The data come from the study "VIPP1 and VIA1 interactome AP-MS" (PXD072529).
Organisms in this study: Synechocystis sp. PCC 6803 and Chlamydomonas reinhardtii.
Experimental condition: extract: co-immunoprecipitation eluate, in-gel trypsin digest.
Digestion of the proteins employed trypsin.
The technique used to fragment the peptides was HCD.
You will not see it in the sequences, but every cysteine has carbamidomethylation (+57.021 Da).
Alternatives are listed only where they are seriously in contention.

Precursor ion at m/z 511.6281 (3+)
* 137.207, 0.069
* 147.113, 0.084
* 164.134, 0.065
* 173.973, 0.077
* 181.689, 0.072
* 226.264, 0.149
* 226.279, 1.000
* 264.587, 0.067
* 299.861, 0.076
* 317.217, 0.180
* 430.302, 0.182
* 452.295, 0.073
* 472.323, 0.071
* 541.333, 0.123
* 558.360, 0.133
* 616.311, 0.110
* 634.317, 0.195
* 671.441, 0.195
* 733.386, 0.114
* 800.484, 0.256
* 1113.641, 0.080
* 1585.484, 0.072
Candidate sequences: {"KFQETVELQIGLK": "99%"}
Chemical formula: C70H117N17O21
Precursor mass error: +1.0 ppm
Explained intensity: 46%
Backbone bonds with an ion: 7 of 12
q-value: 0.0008
Neutral mass: 1531.862 Da
Explained peaks: 800.484 = y7, 671.441 = y6, 634.317 = b5, 430.302 = y4, 317.217 = y3, 558.360 = y5, 541.333 = y5-17, 733.386 = b6, 616.311 = b5-18, 147.113 = y1